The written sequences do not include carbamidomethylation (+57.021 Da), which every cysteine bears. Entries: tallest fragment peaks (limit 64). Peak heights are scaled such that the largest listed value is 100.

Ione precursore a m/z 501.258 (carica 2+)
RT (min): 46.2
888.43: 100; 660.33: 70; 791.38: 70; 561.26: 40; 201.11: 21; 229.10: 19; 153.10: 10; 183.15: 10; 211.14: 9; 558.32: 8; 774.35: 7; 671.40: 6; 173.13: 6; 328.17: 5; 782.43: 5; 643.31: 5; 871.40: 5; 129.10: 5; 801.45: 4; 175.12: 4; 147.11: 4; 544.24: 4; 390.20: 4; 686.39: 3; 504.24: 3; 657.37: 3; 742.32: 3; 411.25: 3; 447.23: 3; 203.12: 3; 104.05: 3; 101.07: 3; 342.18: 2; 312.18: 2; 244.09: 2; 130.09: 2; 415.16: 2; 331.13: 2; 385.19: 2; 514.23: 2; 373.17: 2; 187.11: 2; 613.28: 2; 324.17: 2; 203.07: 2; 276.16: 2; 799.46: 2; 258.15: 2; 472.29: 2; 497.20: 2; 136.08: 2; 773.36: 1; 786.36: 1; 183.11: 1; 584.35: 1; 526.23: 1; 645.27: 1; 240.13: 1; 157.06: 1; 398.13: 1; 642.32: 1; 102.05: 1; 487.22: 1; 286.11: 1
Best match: LPMVGNNEK
Certainty: 99%
Modified residues: none
Intensity explained: 82%
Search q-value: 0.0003
Neutral mass: 1000.501 Da
Assigned peaks:
102.05: E immonium
104.05: M immonium
129.10: y1-H2O
130.09: y1-NH3
147.11: y1
183.15: a2
201.11: internal-PM-CO
211.14: b2
229.10: internal-PM
244.09: internal-NE
258.15: y2-H2O
276.16: y2
286.11: internal-GNN
324.17: b3-H2O
328.17: internal-PMV
342.18: b3
373.17: y3-NH3
385.19: internal-VGNN
390.20: y3
415.16: internal-GNNE
487.22: y4-NH3
504.24: y4
544.24: y5-NH3
561.26: y5
613.28: internal-PMVGNN
642.32: y6-H2O
643.31: y6-NH3
660.33: y6
773.36: y7-H2O
774.35: y7-NH3
791.38: y7
871.40: y8-NH3
888.43: y8
Probable co-eluting peptide: SDQLFVHR (2+), giving y1 175.12, b2 203.07, y2 312.18, b3 331.13, y3 411.25, y4 558.32, y5 671.40, y6 799.46

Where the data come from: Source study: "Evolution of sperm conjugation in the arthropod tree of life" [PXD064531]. Sample conditions: organism: Cuerna striata; material: spermatostyles (pooled from several males); extract: SDS-PAGE gel slice, in-gel tryptic digest; fraction: gel slice 3. Digestion was done with trypsin. The mass spectrometer used for acquisition was Orbitrap Fusion Lumos.